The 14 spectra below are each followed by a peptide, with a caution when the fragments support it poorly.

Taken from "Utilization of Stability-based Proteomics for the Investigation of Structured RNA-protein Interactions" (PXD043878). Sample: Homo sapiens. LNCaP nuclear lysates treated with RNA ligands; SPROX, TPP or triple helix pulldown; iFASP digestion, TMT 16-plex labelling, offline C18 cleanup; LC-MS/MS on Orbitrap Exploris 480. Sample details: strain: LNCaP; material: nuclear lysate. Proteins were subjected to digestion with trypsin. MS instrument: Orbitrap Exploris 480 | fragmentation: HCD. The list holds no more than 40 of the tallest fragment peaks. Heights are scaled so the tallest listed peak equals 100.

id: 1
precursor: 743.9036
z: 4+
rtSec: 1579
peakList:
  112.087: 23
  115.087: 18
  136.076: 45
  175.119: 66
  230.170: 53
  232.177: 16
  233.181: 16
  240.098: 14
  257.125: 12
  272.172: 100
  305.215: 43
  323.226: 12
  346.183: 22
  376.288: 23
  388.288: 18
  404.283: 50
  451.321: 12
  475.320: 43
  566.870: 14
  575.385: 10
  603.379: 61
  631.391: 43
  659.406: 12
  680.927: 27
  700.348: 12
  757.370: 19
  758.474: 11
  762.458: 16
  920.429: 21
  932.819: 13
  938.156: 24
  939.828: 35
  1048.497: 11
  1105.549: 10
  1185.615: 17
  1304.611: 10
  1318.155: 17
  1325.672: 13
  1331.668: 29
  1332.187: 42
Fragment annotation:
- y1 +R, 175.119
- y3 +GN, 346.183
- y18^2, 1185.615
- b1 +[TMTpro]-V, 404.283
- b2 +A, 475.320
- b3 +Q, 603.379
- b5^2 +PK[TMTpro], 566.870
- b6^2 +E, 631.391
- b7^2 +V, 680.927
- b8^2 +Y, 762.458
- y7-17, 700.348
- y8-17, 757.370
- y9-17, 920.429
- y10-17, 1048.497
- y12-17, 1304.611
- a1, 376.288
- a3, 575.385
- internal QQ, 257.125
- internal PK[TMTpro]E, 659.406
- internal PK[TMTpro]EV, 758.474
- imm R-17, 112.087
- imm Y, 136.076
- cleaved tag, 305.215
Ranked matches:
- [TMTpro]-VAQPK[TMTpro]EVYQQQQYGSGGR[Methyl]GNR [very weak]

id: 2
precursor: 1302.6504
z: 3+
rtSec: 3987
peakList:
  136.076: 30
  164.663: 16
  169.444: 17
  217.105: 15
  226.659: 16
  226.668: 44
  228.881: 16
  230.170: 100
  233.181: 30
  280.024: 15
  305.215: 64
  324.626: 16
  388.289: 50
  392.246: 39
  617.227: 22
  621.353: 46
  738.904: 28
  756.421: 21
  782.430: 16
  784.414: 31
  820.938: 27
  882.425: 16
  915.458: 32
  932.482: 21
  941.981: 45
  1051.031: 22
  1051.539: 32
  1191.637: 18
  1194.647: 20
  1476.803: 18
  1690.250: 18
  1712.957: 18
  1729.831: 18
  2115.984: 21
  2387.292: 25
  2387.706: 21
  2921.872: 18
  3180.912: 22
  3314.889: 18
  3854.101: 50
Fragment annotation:
- b1 +[TMTpro]-S, 392.246
- b3 +TQ, 621.353
- b4 +Y, 784.414
- b5 +M, 915.458
- b7 +K[TMTpro]E, 1476.803
- b7^2, 738.904
- b10^2 +YQD, 941.981
- b12^2 +AF, 1051.031
- a4, 756.421
- imm Y, 136.076
- cleaved tag, 305.215
- b12^2 M+1, 1051.539
Ranked matches:
- [TMTpro]-STQYMK[TMTpro]EYQDAFLFNELK[TMTpro]GETM[Oxidation]DTS selected as M+1 [moderate]
- [TMTpro]-STQYMK[TMTpro]EYQDAFLFN[Deamidated]ELK[TMTpro]GETM[Oxidation]DTS [very weak]
From protein: RuvB-like 2 (RUVBL2, Q9Y230)

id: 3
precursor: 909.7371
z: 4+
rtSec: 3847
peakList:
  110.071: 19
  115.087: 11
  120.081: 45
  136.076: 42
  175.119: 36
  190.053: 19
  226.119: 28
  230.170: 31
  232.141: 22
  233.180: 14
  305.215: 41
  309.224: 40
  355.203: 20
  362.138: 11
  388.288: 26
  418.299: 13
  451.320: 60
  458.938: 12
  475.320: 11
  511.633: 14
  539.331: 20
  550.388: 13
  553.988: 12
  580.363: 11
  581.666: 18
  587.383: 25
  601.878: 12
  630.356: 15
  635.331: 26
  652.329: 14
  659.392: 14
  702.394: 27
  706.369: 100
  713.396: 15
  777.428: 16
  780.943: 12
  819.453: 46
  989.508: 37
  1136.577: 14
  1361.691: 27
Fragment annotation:
- y1 +R, 175.119
- y7, 777.428
- y9 +PD, 989.508
- y10 +F, 1136.577
- y12 +PQ, 1361.691
- b6^2, 601.878
- b7^2 +N[Deamidated], 659.392
- b8^3 +G, 458.938
- b9^2 +W, 780.943
- b10^3 +V, 553.988
- b12^3 +TQ, 630.356
- imm H, 110.071
- imm F, 120.081
- cleaved tag, 305.215
Ranked matches:
- [TMTpro]-GTLK[TMTpro]GHN[Deamidated]GWVTQIATTPQFPDMILSASR [strong]
PTMs: a TMTpro tag on the N-terminus, a TMTpro tag on K4 and deamidation on N7
Calculated monoisotopic mass: 3634.9427 Da
Precursor error: -6.4 ppm
Bond coverage: 11 of 27
From protein: Small ribosomal subunit protein RACK1 (RACK1, P63244)

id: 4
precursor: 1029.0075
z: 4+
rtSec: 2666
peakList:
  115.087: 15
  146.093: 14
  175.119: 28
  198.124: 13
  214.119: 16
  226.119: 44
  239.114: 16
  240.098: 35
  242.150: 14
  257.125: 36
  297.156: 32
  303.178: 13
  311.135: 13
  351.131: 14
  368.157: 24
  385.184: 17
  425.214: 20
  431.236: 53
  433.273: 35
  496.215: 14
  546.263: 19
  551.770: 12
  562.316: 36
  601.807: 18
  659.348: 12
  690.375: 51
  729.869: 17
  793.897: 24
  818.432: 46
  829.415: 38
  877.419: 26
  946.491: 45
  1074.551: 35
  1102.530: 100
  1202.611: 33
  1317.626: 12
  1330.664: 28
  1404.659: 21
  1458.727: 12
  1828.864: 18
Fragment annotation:
- y1 +R, 175.119
- y2 +Q, 303.178
- y3 +Q, 431.236
- y4 +D, 546.263
- y5 +L, 659.348
- y7 +SM, 877.419
- y9 +PQ, 1102.530
- y9^2, 551.770
- y11 +SQ, 1317.626
- y12 +S, 1404.659
- y16, 1828.864
- b1 +[TMTpro]-Q, 433.273
- b2 +E, 562.316
- b3 +Q, 690.375
- b4 +Q, 818.432
- b5 +Q, 946.491
- b6 +Q, 1074.551
- b7 +Q, 1202.611
- b8 +Q, 1330.664
- b9 +Q, 1458.727
- internal PQ-28, 198.124
- internal AAA, 214.119
- internal PQ, 226.119
- internal AAV, 242.150
- internal QQ, 257.125
- internal PQA, 297.156
- internal QQQ, 385.184
- internal PQAQ, 425.214
Ranked matches:
- [TMTpro]-QEQQQQQQQQAAAVAAAATPQAQSSQPQSMLDQQR selected as M+1 [very strong]
PTMs: a TMTpro tag on the N-terminus
Calculated monoisotopic mass: 4111.0062 Da
Bond coverage: 19 of 34
From protein: Bromodomain-containing protein 4 (BRD4, O60885)

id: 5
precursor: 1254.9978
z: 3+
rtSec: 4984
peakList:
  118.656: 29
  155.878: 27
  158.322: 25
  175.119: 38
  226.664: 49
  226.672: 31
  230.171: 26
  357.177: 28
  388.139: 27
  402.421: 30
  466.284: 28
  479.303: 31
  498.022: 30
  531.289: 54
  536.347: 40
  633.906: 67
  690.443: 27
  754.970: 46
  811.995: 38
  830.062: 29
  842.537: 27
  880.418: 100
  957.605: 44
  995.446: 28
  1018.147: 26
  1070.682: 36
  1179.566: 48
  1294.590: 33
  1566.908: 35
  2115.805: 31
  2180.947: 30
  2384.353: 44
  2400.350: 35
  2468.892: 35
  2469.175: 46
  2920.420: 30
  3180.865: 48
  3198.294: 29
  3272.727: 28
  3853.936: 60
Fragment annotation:
- y1 +R, 175.119
- y4 +NEI, 531.289
- y7 +FSD, 880.418
- y8 +D, 995.446
- y10 +AI, 1179.566
- y11 +D, 1294.590
- b3 +[TMTpro]-GYK[TMTpro], 957.605
- b3^2, 479.303
- b4 +I, 1070.682
- b6^2 +PV, 633.906
- b7^2 +I, 690.443
- b8^2 +E, 754.970
- b9^2 +N, 811.995
- internal IEN, 357.177
Ranked matches:
- [TMTpro]-GYK[TMTpro]IPVIENLGATLDQFDAIDFSDNEIR selected as M+1 [strong]
PTMs: a TMTpro tag on the N-terminus and a TMTpro tag on K3
Calculated monoisotopic mass: 3760.9809 Da
Bond coverage: 12 of 27
From protein: U2 small nuclear ribonucleoprotein A' (SNRPA1, P09661)

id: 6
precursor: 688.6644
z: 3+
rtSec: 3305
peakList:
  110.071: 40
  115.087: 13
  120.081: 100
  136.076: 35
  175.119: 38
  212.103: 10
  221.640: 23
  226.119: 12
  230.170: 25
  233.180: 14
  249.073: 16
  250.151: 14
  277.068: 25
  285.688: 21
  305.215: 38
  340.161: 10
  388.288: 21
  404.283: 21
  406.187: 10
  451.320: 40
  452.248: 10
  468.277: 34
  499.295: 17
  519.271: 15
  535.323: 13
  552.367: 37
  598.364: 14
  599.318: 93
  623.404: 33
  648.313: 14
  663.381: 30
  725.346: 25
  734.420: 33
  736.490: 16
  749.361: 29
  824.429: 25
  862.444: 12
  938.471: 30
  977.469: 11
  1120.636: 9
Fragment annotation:
- y1 +R, 175.119
- y3 +CQ, 406.187
- y4 +I, 519.271
- y5 +E, 648.313
- y6 +T, 749.361
- y7 +L, 862.444
- y8 +D, 977.469
- b1 +[TMTpro]-M[Oxidation], 452.248
- b4 +TN[Deamidated]G, 725.346
- imm F, 120.081
- cleaved tag, 305.215
Ranked matches:
- [TMTpro]-M[Oxidation]TN[Deamidated]GFSGADLTEICQR [strong]
PTMs: a TMTpro tag on the N-terminus, oxidation on M1 and deamidation on N3
Calculated monoisotopic mass: 2062.9624 Da
Precursor error: +4.3 ppm
Bond coverage: 9 of 15
From protein: Transitional endoplasmic reticulum ATPase (VCP, P55072)

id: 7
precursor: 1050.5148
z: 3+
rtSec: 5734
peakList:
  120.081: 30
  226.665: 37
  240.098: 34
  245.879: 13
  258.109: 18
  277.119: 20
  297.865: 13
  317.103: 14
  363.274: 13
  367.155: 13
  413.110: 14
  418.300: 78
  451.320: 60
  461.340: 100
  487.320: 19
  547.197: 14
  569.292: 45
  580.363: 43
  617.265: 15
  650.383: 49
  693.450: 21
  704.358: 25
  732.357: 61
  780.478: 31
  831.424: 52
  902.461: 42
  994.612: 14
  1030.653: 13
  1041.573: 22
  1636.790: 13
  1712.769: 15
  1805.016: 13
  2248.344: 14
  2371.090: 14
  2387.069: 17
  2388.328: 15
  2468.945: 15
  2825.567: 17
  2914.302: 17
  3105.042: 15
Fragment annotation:
- y1 +K[TMTpro], 451.320
- y2 +E, 580.363
- y3 +L, 693.450
- y4 +S, 780.478
- y7 +SSS, 1041.573
- b1 +[TMTpro]-L, 418.300
- b2 +C[Trioxidation], 569.292
- b3 +Y, 732.357
- b4 +V, 831.424
- b5 +A, 902.461
- a3, 704.358
- internal EQ-18, 240.098
- internal EQ, 258.109
- internal FE, 277.119
- imm F, 120.081
Ranked matches:
- [TMTpro]-LC[Trioxidation]YVALDFEQEMATAASSSSLEK[TMTpro] [weak]

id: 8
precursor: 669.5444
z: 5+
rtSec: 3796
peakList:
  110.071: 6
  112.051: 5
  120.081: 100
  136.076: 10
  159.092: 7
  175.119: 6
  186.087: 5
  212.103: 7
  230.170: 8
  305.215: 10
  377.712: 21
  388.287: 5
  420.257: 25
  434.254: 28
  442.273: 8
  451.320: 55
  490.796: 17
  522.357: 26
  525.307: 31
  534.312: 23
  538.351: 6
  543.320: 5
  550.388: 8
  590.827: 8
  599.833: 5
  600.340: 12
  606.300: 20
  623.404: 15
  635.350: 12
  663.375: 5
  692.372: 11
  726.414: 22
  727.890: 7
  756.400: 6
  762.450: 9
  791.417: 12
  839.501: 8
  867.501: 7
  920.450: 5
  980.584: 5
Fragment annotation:
- y1 +K[TMTpro], 451.320
- y2 +A, 522.357
- y3 +T, 623.404
- y4 +C, 726.414
- y5 +I, 839.501
- y5^2, 420.257
- b1 +[TMTpro]-H, 442.273
- b2 +T, 543.320
- b3 +G, 600.340
- b5^2 +PG, 377.712
- b6 +I, 867.501
- b6^2, 434.254
- b7 +L, 980.584
- b7^2, 490.796
- b8^2 +S, 534.312
- b9^2 +M, 599.833
- b10^2 +A, 635.350
- b11^2 +N, 692.372
- b12^2 +A, 727.890
- b13^2 +G, 756.400
- b2-18, 525.307
- b9-18^2, 590.827
- internal AN, 186.087
- internal PN, 212.103
- imm H, 110.071
- imm F, 120.081
- cleaved tag, 305.215
Ranked matches:
- [TMTpro]-HTGPGILSMANAGPNTN[Deamidated]GSQFFICTAK[TMTpro] [moderate]
- [TMTpro]-HTGPGILSMANAGPN[Deamidated]TNGSQFFICTAK[TMTpro] [very weak]
- [TMTpro]-HTGPGILSMANAGPNTNGSQFFICTAK[TMTpro] selected as M+1 [very weak]
From protein: Peptidyl-prolyl cis-trans isomerase A (PPIA, P62937)

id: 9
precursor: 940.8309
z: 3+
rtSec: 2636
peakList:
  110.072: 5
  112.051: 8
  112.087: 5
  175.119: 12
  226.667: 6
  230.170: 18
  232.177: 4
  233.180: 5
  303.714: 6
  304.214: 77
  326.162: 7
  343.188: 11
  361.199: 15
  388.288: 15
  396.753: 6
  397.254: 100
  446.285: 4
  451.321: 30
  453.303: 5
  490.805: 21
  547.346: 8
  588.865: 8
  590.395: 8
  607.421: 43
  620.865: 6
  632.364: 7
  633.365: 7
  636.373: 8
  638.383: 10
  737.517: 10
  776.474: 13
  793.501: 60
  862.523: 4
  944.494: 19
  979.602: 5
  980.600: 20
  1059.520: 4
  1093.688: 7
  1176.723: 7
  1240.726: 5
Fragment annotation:
- y1 +K[TMTpro], 451.321
- y2 +R, 607.421
- y2^2, 304.214
- y3 +W, 793.501
- y3^2, 397.254
- y4 +C[Trioxidation], 944.494
- y5 +D, 1059.520
- b1 +[TMTpro]-K[TMTpro], 737.517
- b4 +GAD, 980.600
- b4^2, 490.805
- b5 +I, 1093.688
- b5^2, 547.346
- b6 +M[Oxidation], 1240.726
- b6^2, 620.865
- y2-17, 590.395
- y3-17, 776.474
- b6-64, 1176.723
- internal WR, 343.188
- imm R-17, 112.087
Ranked matches:
- [TMTpro]-K[TMTpro]GADIM[Oxidation]YTGTVDC[Trioxidation]WRK[TMTpro] [strong]
PTMs: a TMTpro tag on the N-terminus, a TMTpro tag on K1, oxidation on M6, trioxidation on C13 and a TMTpro tag on K16
Calculated monoisotopic mass: 2819.4768 Da
Precursor error: -2.1 ppm
Bond coverage: 9 of 15

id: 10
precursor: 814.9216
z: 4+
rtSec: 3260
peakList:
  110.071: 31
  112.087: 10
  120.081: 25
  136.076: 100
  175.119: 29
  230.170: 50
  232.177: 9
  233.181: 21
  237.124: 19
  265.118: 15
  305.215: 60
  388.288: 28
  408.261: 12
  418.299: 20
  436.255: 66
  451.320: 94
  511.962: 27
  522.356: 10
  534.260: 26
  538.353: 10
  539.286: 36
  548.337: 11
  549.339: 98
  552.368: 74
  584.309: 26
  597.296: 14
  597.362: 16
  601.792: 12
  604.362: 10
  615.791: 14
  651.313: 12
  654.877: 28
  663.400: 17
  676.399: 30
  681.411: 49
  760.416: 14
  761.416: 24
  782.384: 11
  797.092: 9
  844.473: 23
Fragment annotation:
- y1 +K[TMTpro], 451.320
- y2 +T, 552.368
- y3 +E, 681.411
- y4 +Y, 844.473
- b1 +[TMTpro]-M, 436.255
- b2 +L, 549.339
- b4 +PD, 761.416
- b5^2 +K[TMTpro], 597.362
- b6^2 +D, 654.877
- b8^3 +C[Trioxidation]R, 539.286
- y3-18, 663.400
- a1, 408.261
- internal TY-28, 237.124
- internal TY, 265.118
- internal DK[TMTpro], 548.337
- internal PDK[TMTpro]D, 760.416
- imm R-17, 112.087
- imm Y, 136.076
- cleaved tag, 305.215
Ranked matches:
- [TMTpro]-MLPDK[TMTpro]DC[Trioxidation]RYALYDATYETK[TMTpro] [moderate]

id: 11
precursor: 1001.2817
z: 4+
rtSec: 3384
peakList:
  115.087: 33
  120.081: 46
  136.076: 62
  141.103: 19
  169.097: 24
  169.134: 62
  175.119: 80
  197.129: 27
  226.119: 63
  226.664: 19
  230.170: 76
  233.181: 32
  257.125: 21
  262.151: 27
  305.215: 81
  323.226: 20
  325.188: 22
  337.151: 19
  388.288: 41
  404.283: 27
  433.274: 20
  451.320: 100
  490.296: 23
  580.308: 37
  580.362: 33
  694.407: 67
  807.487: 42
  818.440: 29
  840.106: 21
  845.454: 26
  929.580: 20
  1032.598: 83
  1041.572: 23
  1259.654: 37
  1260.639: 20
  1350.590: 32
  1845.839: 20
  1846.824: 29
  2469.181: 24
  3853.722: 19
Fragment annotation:
- y1 +K[TMTpro], 451.320
- y2 +E, 580.362
- y3 +N, 694.407
- y4 +L, 807.487
- y6 +PQ, 1032.598
- b1 +[TMTpro]-Q, 433.274
- b15^2, 1259.654
- b15^3, 840.106
- internal PVQ, 325.188
- imm F, 120.081
- cleaved tag, 305.215
Ranked matches:
- [TMTpro]-QIIRDM[Oxidation]EK[TMTpro]LDEMEFN[Deamidated]PVQQPQLNEK[TMTpro] [moderate]
- [TMTpro]-QIIRDM[Oxidation]EK[TMTpro]LDEMEFNPVQQPQLNEK[TMTpro] selected as M+1 [very weak]

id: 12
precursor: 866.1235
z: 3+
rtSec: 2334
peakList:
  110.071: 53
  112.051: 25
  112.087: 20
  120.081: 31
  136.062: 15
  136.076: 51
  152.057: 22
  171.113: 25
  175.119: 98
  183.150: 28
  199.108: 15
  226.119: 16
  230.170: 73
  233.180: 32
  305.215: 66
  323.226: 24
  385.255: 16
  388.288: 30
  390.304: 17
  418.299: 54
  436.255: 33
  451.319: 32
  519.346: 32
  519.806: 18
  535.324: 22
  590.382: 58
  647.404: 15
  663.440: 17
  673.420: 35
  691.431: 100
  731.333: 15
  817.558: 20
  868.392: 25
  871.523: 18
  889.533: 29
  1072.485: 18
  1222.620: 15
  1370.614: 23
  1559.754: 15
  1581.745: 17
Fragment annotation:
- y1 +R, 175.119
- y3 +PL, 385.255
- y4 +K[TMTpro], 817.558
- b1 +[TMTpro]-M, 436.255
- b2 +V, 535.324
- imm R-17, 112.087
- cleaved tag, 305.215
Ranked matches:
- [TMTpro]-MVM[Oxidation]IQDGPQN[Deamidated]TGADK[TMTpro]PLR [very weak]
- [TMTpro]-MVM[Oxidation]IQDGPQ[Deamidated]NTGADK[TMTpro]PLR [very weak]
- [TMTpro]-MVM[Oxidation]IQ[Deamidated]DGPQNTGADK[TMTpro]PLR [very weak]
- [TMTpro]-MVM[Oxidation]IQDGPQNTGADK[TMTpro]PLR selected as M+1 [very weak]

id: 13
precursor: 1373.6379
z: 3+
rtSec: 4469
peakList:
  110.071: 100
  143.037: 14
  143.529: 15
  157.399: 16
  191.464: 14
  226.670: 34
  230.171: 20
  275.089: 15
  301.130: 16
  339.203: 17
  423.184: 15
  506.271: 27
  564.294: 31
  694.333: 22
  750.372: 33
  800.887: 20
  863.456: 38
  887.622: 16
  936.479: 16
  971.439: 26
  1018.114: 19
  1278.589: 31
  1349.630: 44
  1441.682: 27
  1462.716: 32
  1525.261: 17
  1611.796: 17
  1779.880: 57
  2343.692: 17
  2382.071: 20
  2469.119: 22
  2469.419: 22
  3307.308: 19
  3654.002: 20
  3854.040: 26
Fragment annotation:
- y4, 506.271
- y6 +GM, 694.333
- y8 +NY, 971.439
- y12, 1441.682
- y14 +AV, 1611.796
- y16 +PA, 1779.880
- b3 +[TMTpro]-GSD, 564.294
- b4 +W, 750.372
- b5 +L, 863.456
- b9, 1278.589
- b10 +A, 1349.630
- b11 +I, 1462.716
- internal HY, 301.130
- internal PAAV, 339.203
- imm H, 110.071
Ranked matches:
- [TMTpro]-GSDWLGDQDAIHYM[Oxidation]TEQAPAAVVELENYGMPFSR selected as M+1 [moderate]
- [TMTpro]-GSDWLGDQDAIHYM[Oxidation]TEQ[Deamidated]APAAVVELENYGMPFSR [very weak]
From protein: Succinate dehydrogenase [ubiquinone] flavoprotein subunit, mitochondrial (SDHA, P31040)

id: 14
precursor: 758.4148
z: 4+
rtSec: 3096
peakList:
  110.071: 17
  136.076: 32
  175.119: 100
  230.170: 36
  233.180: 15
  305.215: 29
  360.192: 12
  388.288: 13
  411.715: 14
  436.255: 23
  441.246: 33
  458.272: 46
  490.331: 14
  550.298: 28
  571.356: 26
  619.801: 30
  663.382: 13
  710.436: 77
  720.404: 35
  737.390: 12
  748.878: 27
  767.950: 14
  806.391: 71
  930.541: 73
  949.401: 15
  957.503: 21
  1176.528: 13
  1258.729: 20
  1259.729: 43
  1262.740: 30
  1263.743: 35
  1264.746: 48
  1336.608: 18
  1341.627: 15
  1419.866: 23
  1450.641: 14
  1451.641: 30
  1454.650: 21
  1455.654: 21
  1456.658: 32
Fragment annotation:
- y1 +R, 175.119
- y4 +PSV, 458.272
- y5 +L, 571.356
- y8 +PYV, 930.541
- y10 +GK[TMTpro], 1419.866
- y10^2, 710.436
- y11^2 +N[Deamidated], 767.950
- b1 +[TMTpro]-M, 436.255
- b2 +N, 550.298
- b3 +L, 663.382
- b4 +G, 720.404
- b11^2, 748.878
- b12^2 +N[Deamidated], 806.391
- y4-17, 441.246
- internal PYV, 360.192
- internal GK[TMTpro], 490.331
- imm Y, 136.076
- cleaved tag, 305.215
Ranked matches:
- [TMTpro]-MNLGVGAYRDDN[Deamidated]GK[TMTpro]PYVLPSVR [strong]
PTMs: a TMTpro tag on the N-terminus, deamidation on N12 and a TMTpro tag on K14
Calculated monoisotopic mass: 3029.6254 Da
Precursor error: +1.6 ppm
Bond coverage: 10 of 21
From protein: Aspartate aminotransferase, mitochondrial (GOT2, P00505)